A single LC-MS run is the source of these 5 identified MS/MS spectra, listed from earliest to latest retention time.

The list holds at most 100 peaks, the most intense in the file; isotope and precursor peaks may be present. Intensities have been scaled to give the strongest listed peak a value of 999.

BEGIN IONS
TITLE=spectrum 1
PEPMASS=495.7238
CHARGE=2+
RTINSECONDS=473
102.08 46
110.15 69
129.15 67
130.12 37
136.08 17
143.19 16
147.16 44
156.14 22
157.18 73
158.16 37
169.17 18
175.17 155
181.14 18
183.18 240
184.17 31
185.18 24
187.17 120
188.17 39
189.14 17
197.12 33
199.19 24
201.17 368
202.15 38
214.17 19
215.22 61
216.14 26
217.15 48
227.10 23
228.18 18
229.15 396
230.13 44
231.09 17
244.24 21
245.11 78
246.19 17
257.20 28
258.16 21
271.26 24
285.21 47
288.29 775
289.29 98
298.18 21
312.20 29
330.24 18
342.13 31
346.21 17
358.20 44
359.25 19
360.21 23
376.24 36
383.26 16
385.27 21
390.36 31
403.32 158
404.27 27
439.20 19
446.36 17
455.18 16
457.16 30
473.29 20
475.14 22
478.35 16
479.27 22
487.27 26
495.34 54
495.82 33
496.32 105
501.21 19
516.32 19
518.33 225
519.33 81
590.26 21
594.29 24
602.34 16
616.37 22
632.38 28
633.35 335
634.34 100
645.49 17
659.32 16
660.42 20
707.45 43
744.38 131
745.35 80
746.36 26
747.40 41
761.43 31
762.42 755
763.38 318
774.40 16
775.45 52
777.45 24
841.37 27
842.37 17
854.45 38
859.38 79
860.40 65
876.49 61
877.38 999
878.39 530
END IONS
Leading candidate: LDEDDDLR
Probability correct: 0.99
Modified residues: none | Calculated mass: 989.4302 Da | Mass error: +2.9 ppm | Bond coverage: 7 of 7 | Residues whose order the peaks leave open: none
Explained peaks:
175.17: y1+
288.29: y2+
403.32: y3+
518.33: y4+
633.35: y5+
762.42: y6+
877.38: y7+
229.15: b2+
358.20: b3+
473.29: b4+
157.18: y1-H2O+
271.26: y2-NH3+
385.27: y3-H2O+
744.38: y6-H2O+
859.38: y7-H2O+
201.17: a2+
404.27: y3+ isotope
519.33: y4+ isotope
634.34: y5+ isotope
763.38: y6+ isotope
878.39: y7+ isotope

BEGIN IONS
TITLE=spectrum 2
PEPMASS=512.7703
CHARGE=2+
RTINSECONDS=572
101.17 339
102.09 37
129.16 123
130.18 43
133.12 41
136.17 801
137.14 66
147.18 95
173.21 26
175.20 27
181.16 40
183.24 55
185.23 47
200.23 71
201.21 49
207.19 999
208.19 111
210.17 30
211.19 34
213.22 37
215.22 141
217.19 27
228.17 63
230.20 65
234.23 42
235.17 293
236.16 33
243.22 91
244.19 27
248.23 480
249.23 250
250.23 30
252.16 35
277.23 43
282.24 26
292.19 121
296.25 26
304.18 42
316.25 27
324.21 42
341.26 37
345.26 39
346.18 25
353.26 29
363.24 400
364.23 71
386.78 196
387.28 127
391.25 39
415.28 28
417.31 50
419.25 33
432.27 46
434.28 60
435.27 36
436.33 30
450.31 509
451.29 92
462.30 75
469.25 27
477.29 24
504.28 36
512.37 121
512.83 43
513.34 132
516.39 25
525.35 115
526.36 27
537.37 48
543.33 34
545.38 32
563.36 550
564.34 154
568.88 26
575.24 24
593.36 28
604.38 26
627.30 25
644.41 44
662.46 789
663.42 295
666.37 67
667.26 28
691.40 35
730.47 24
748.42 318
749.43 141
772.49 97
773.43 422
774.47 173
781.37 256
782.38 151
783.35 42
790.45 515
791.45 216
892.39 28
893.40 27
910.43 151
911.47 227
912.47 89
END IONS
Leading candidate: AYQVISDTK
Probability correct: 0.99
Modified residues: none | Calculated mass: 1023.5237 Da | Mass error: +2.3 ppm | Bond coverage: 6 of 8 | Residues whose order the peaks leave open: A1-Y2, S6-D7
Explained peaks:
147.18: y1+
248.23: y2+
450.31: y4+
563.36: y5+
662.46: y6+
790.45: y7+
235.17: b2+
462.30: b4+
129.16: y1-H2O+
230.20: y2-H2O+
432.27: y4-H2O+
545.38: y5-H2O+
772.49: y7-H2O+
773.43: y7-NH3+
386.78: y7-H2O++
217.19: b2-H2O+
207.19: a2+
363.24: y3+ or b3+
136.17: imm Y
451.29: y4+ isotope
564.34: y5+ isotope
663.42: y6+ isotope
774.47: y7-NH3+ isotope
791.45: y7+ isotope

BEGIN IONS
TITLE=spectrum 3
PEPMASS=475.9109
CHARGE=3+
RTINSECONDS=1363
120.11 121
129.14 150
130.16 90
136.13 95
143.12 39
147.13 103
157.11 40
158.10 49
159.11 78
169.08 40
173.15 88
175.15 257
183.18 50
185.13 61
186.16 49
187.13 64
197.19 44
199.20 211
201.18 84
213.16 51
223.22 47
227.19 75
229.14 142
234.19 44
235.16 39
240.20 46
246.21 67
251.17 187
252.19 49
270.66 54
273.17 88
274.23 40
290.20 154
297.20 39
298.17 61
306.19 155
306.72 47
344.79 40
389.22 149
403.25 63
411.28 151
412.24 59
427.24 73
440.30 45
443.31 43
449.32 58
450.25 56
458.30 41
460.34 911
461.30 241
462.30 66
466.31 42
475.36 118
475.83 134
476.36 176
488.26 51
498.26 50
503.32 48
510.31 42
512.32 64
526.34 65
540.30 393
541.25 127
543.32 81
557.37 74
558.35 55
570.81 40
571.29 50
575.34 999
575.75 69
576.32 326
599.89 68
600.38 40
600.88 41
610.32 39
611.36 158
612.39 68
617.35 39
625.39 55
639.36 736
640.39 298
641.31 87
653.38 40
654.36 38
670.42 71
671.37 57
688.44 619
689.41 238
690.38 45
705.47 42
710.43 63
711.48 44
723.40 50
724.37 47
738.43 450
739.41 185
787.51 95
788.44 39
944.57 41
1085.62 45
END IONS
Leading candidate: LHC(cam)EVVLDGLDR
Probability correct: 0.99
Modified residues: carbamidomethylation on C3 | Calculated mass: 1424.7082 Da | Mass error: +1.9 ppm | Bond coverage: 10 of 11 | Residues whose order the peaks leave open: L1-H2
Explained peaks:
175.15: y1+
290.20: y2+
403.25: y3+
460.34: y4+
575.34: y5+
688.44: y6+
344.79: y6++
787.51: y7+
251.17: b2+
411.28: b3+
540.30: b4+
639.36: b5+
738.43: b6+
273.17: y2-NH3+
557.37: y5-H2O+
223.22: a2+
611.36: a5+
412.24: b3+ isotope
461.30: y4+ isotope
541.25: b4+ isotope
640.39: b5+ isotope
689.41: y6+ isotope
739.41: b6+ isotope
788.44: y7+ isotope

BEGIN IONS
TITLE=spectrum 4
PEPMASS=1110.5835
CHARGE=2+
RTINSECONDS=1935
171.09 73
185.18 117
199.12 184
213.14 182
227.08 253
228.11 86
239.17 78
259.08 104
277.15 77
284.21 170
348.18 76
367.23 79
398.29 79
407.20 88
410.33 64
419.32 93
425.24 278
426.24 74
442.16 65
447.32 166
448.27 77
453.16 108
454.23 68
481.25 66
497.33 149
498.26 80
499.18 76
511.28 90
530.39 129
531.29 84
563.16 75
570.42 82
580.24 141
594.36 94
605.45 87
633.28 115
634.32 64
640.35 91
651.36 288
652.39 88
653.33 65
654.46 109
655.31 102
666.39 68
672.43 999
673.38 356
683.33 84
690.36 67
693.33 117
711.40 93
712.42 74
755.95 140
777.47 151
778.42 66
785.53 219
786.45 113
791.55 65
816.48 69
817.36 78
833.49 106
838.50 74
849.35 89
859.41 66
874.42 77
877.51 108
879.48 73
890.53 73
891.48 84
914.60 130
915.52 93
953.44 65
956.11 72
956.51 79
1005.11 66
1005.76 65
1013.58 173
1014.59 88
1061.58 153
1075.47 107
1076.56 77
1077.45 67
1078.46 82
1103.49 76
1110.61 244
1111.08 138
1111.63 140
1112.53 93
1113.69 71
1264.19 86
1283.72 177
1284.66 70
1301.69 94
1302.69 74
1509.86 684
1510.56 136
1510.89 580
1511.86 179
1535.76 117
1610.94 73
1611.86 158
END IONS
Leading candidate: VLAYYTPEGNVVEIPNSQVK
Probability correct: 0.99
Modified residues: none | Calculated mass: 2219.1474 Da | Mass error: +2.3 ppm | Bond coverage: 10 of 19 | Residues whose order the peaks leave open: V1-L2, P7-E8, G9-V11, P15-K20
Explained peaks:
672.43: y6+
785.53: y7+
914.60: y8+
1013.58: y9+
1283.72: y12+
1509.86: y14+
1610.94: y15+
213.14: b2+
284.21: b3+
447.32: b4+
711.40: b6+
654.46: y6-H2O+
693.33: b6-H2O+
185.18: a2+
419.32: a4+
683.33: a6+
673.38: y6+ isotope
786.45: y7+ isotope
915.52: y8+ isotope
1014.59: y9+ isotope
1284.66: y12+ isotope

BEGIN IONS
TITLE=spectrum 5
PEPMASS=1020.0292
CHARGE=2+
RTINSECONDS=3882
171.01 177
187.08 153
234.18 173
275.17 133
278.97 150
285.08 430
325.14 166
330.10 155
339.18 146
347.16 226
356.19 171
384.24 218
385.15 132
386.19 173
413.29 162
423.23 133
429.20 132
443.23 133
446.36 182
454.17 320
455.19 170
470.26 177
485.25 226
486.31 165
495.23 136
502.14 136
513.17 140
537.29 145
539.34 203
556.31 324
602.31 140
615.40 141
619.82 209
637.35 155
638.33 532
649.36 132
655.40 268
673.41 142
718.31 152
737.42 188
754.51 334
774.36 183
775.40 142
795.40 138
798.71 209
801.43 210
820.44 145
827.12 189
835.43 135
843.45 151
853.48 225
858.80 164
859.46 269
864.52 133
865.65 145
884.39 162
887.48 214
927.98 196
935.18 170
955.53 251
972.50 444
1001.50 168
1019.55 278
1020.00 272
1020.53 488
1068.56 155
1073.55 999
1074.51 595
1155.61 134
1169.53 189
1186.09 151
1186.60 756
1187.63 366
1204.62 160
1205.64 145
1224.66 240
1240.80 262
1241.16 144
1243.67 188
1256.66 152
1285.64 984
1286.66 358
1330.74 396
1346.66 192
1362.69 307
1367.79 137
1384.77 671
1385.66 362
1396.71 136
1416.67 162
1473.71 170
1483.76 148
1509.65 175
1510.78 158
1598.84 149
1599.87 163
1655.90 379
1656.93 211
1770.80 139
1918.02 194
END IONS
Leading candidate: AVNVGDVVVITNGYTNEFK
Probability correct: 0.99
Modified residues: none | Calculated mass: 2038.0371 Da | Mass error: +3.3 ppm | Bond coverage: 14 of 18 | Residues whose order the peaks leave open: A1-V2, N12-G13, E17-K19
Explained peaks:
423.23: y3+
537.29: y4+
638.33: y5+
801.43: y6+
972.50: y8+
1073.55: y9+
1186.60: y10+
1285.64: y11+
1384.77: y12+
1483.76: y13+
1598.84: y14+
1655.90: y15+
935.18: y17++
285.08: b3+
384.24: b4+
556.31: b6+
655.40: b7+
754.51: b8+
853.48: b9+
539.34: b6-NH3+
637.35: b7-H2O+
737.42: b8-NH3+
835.43: b9-H2O+
1599.87: b16-NH3+
356.19: a4+
413.29: a5+
1074.51: y9+ isotope
1187.63: y10+ isotope
1286.66: y11+ isotope
1385.66: y12+ isotope
1656.93: y15+ isotope

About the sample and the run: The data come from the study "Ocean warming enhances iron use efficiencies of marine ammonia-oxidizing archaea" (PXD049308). Sample source (organism): Nitrosopumilus maritimus SCM1. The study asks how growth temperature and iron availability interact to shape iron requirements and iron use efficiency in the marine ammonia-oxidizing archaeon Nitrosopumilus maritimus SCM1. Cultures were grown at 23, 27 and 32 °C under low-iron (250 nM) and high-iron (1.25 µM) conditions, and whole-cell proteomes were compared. Recorded for this sample: strain: SCM1; material: whole cells; medium: trace metal clean medium with 1 mM ammonia. Cleaved with trypsin. Measured on Orbitrap Fusion. Low-resolution MS/MS; allow 0.5 m/z on fragment masses.